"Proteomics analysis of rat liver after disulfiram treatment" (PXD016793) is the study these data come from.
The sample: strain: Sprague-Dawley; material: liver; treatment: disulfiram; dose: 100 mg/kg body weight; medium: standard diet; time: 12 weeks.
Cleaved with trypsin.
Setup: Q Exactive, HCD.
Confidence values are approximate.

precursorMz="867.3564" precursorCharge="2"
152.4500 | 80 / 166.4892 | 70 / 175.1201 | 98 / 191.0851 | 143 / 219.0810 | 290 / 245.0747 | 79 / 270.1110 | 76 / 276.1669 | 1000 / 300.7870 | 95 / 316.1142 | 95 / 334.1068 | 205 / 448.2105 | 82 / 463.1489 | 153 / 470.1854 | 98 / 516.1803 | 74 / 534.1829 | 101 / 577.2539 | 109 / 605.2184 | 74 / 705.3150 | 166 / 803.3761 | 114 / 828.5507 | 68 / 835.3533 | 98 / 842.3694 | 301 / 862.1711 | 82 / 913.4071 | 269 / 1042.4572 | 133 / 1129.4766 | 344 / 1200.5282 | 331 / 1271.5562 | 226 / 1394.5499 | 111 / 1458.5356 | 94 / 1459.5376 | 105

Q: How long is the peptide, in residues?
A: It contains 16 residues.

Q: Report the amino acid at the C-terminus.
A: Arginine, written R.

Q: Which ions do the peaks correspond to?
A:
* 175.1201 = y1 +R
* 276.1669 = y2 +T
* 448.2105 = y4 +GD
* 577.2539 = y5 +E
* 705.3150 = y6 +Q
* 842.3694 = y7 +H
* 913.4071 = y8 +A
* 1042.4572 = y9 +E
* 1129.4766 = y10 +S
* 1200.5282 = y11 +A
* 1271.5562 = y12 +A
* 219.0810 = b2 +M[Oxidation]A
* 334.1068 = b3 +D
* 463.1489 = b4 +E
* 534.1829 = b5 +A
* 605.2184 = b6 +A
* 1458.5356 = b14
* 470.1854 = b5-64
* 516.1803 = b5-18
* 191.0851 = a2
* 835.3533 = precursor-64^2
* 245.0747 = int DE
* 316.1142 = int ADE
* 1459.5376 = b14 13C

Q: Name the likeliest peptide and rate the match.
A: M[Oxidation]ADEAASEAHQEGDTR, probability 99%

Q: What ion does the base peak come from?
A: m/z 276.1669, ion y2, the last 2 residues (TR), charge 1+.

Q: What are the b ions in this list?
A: b2, b3, b4, b5, b6 and b14.